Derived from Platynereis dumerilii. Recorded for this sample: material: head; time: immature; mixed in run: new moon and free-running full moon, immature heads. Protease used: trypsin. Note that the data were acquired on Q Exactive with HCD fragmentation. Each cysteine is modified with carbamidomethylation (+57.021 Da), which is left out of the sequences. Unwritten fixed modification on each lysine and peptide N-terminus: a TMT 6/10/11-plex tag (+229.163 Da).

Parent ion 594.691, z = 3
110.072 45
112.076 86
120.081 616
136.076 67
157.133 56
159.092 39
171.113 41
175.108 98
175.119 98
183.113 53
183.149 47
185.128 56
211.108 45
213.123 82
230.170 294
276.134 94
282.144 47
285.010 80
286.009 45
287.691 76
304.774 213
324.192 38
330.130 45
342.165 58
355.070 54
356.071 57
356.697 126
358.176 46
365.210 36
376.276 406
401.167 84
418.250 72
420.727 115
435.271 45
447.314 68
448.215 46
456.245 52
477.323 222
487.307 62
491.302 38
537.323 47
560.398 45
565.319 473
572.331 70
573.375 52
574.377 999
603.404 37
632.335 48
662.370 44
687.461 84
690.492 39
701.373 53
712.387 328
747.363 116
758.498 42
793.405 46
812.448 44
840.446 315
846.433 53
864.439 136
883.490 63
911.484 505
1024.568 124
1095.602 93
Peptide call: TSFFQALAIPTK, 99%
Modifications: only the fixed ones
Formula: C79[13C]8H138N16[15N]2O21
Monoisotopic mass: 1781.0493 Da
Bond coverage: 10 of 11
From protein: Large ribosomal subunit protein uL10 (Q2N1B1)
Neutral mass: 1781.051 Da
Peak labels:
- 120.08: Imm-F
- 157.13: int AL-CO
- 185.13: int AL
- 230.17: tag ion
- 276.13: int FQ
- 287.69: y3++
- 376.28: y1
- 418.25: b2
- 477.32: y2
- 537.32: a3
- 565.32: b3
- 574.38: y3
- 687.46: y4
- 712.39: b4
- 758.50: y5
- 812.45: a5
- 840.45: b5
- 883.49: a6
- 911.48: b6
- 1024.57: b7
- 1095.60: b8